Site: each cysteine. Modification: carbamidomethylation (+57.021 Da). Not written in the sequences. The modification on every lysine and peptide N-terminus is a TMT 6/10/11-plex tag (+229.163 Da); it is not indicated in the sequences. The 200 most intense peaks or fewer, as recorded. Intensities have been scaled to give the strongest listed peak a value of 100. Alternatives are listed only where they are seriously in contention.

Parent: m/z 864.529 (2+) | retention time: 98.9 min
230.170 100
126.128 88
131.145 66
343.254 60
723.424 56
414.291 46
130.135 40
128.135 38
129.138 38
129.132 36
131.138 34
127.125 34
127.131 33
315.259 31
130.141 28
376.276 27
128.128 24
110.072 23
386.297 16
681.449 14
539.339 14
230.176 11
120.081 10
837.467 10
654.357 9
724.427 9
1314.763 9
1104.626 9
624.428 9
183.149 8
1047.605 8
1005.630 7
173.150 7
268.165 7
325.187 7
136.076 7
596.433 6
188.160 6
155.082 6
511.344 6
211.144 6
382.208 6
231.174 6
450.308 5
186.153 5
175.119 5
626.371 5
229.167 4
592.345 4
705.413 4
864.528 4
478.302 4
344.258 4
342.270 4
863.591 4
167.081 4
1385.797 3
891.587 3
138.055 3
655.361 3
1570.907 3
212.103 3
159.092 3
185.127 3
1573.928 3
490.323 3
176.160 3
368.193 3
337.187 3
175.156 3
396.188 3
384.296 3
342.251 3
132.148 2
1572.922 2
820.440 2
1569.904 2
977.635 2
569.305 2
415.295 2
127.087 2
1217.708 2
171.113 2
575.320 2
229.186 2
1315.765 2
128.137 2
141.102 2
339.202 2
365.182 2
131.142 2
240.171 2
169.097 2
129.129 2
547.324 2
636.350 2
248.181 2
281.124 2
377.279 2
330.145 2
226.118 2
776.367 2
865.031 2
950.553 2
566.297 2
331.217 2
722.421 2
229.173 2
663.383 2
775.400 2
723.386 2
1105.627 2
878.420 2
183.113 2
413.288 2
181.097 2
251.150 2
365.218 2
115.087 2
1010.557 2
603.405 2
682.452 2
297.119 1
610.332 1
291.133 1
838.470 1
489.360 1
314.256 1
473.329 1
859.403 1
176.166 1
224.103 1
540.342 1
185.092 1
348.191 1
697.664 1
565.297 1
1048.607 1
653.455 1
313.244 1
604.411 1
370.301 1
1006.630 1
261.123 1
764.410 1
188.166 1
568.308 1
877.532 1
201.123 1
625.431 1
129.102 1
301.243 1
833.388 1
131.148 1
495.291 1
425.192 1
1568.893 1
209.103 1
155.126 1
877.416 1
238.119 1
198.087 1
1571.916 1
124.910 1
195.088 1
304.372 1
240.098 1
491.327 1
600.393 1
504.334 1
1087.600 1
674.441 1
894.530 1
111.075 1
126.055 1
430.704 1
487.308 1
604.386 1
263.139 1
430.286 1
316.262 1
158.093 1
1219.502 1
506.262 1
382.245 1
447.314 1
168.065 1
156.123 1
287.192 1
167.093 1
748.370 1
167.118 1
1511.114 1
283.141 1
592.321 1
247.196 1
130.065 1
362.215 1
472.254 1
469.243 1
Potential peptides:
* LAPLGPLNPSYK (confidence 99%)
Modifications: only the fixed ones; Calculated mass: 1727.0387 Da; Matched intensity: 80%; Bond coverage: 11 of 11; From protein: MAP7 domain-containing protein 2 (MAP7D2, Q96T17); Protein positions: 206-217; Protein's organism: Homo sapiens; Observed mass: 1727.043 Da; Stretches of unproven order: none
Fragment matches:
126.13: reporter
127.09: int GP-CO
127.13: reporter
127.13: reporter
128.13: reporter
128.14: reporter
128.14: reporter
129.13: reporter
129.13: reporter
129.14: reporter
130.14: reporter
130.14: reporter
131.14: reporter
131.14: reporter
131.15: reporter
131.15: reporter
132.15: reporter 13C
136.08: Y immonium
141.10: int AP-CO
155.08: int GP
167.08: int PS-H2O
169.10: int AP
171.11: int LG
183.15: int PL-CO
185.09: int PS
211.14: int PL
212.10: int NP
230.17: whole tag
231.17: whole tag 13C
268.17: int PLG
315.26: a1
316.26: a1 13C
325.19: int PLN
339.20: int APLG
343.25: b1
344.26: b1 13C
365.22: int PLGP
376.28: y1
377.28: y1 13C
382.21: int GPLN
386.30: a2
414.29: b2
415.30: b2 13C
478.30: int PLGPL
511.34: b3
539.34: y2
540.34: y2 13C
592.35: int PLGPLN
596.43: a4
624.43: b4
625.43: b4 13C
626.37: y3
653.46: a5
681.45: b5
682.45: b5 13C
705.41: y4-H2O
723.42: y4
724.43: y4 13C
820.44: y5-NH3
837.47: y5
838.47: y5 13C
863.59: a7
864.53: parent++
865.03: parent++ 13C
891.59: b7
950.55: y6
977.64: a8
1005.63: b8
1006.63: b8 13C
1047.61: y7
1048.61: y7 13C
1087.60: y8-NH3
1104.63: y8
1105.63: y8 13C
1217.71: y9
1314.76: y10
1315.77: y10 13C
1385.80: y11

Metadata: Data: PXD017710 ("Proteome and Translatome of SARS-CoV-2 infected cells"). Taxon: Homo sapiens. Sample details: run type: fraction series; material: cells; fraction: 7. Proteolysis: trypsin. Fragmentation: HCD; instrument: Q Exactive HF.